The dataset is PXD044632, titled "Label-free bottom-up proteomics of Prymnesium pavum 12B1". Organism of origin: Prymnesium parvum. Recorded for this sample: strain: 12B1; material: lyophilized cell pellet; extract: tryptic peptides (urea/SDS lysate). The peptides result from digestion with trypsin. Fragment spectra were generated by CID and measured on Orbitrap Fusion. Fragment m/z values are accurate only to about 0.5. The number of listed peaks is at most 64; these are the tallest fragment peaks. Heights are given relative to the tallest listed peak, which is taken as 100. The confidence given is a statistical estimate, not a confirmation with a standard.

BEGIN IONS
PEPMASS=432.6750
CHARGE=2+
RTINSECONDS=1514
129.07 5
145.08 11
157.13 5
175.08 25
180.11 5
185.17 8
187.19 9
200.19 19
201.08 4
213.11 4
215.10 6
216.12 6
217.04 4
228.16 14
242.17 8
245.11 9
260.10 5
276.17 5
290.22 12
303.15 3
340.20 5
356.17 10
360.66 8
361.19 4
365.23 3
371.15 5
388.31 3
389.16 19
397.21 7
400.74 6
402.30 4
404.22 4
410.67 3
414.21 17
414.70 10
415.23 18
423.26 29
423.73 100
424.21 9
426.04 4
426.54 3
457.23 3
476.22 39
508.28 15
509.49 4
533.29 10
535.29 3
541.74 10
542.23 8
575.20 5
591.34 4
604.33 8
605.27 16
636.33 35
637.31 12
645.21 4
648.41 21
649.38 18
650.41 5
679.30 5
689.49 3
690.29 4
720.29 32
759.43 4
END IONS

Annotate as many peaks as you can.
prec-H2O^2 (423.73) | y(3) (476.22) | y(5) (720.29) | y(1) (175.08) | b(4) (389.16) | y(4) (605.27) | y(2) (290.22) | b(2) (145.08) | y(5)^2 (360.66) | b(3)-H2O (242.17) | b(4)-H2O (371.15) | y(1)-H2O (157.13) | b(3) (260.10) | b(5) (575.20) | y(6)^2 (404.22) | b(6) (690.29) | y(4)^2 (303.15)

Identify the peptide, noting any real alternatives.
GSDEWDR
P(correct): 99%
Lower-ranked matches: n/a

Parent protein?
Photosystem II reaction center Psb28 protein (AB1Y20_009557, A0AB34K109), residues 154 to 160.

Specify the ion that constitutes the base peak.
The ion at m/z 423.73 is prec-H2O^2, corresponding to the whole peptide after loss of water.

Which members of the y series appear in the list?
y1, y2, y3, y4, y5 and y6.